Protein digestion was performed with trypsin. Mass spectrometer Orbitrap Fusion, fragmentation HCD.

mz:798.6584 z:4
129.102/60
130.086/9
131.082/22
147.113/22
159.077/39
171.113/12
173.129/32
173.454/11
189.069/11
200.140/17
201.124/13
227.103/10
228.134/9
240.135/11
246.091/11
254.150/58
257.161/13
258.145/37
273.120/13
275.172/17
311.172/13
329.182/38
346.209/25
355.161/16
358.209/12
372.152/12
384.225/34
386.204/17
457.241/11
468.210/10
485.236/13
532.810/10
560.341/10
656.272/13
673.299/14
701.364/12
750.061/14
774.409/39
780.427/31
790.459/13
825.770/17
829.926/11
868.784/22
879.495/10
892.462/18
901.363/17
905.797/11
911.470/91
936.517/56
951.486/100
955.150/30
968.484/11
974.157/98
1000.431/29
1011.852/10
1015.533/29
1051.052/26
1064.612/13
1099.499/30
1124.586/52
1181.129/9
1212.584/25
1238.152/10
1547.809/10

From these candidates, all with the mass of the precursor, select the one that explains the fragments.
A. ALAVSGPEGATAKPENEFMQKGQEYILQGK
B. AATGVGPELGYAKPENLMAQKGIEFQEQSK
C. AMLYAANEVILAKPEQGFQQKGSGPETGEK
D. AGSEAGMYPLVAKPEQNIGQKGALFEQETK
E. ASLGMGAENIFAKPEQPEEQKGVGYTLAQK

E fits best.

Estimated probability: 0.99
Peak identities: 951.486 [y17^2], 974.157 [y27^3], 911.470 [y25^3], 129.102 [y1-18], 254.150 [b3-18], 936.517 [y9], 1124.586 [y20^2], 159.077 [b2], 774.409 [y14^2], 329.182 [b4], 258.145 [y2-17], 173.129 [int(SL-28)], 780.427 [y7], 955.150 [y26^3], 1015.533 [y18^2], 1051.052 [y19^2], 346.209 [y3], 131.082 [a2], 147.113 [y1], 868.784 [y23^3], 892.462 [y24^3], 200.140 [int(AK)], 275.172 [y2], 825.770 [y22^3], 355.161 [int(PEQ)], 750.061 [y20^3], 257.161 [y2-18], 1064.612 [y10], 311.172 [b4-18], 201.124 [int(SL)], 372.152 [int(GAEN)], 171.113 [int(LG)], 189.069 [int(GM)], 246.091 [int(GMG)], 829.926 [y15-17^2], 1547.809 [y14], 227.103 [int(PE)], 1011.852 [y28^3], 532.810 [y10^2], 1238.152 [y22^2], 879.495 [y8], 560.341 [y5], 1181.129 [y21^2], 228.134 [int(NI)], 130.086 [y1-17]
Probable second peptide in the scan: GTNILVVSDEMYEK (2+, m/z 799.39): 273.120 [b3], 386.204 [b4], 901.363 [y7], 1000.431 [y8], 1099.499 [y9], 1212.584 [y10]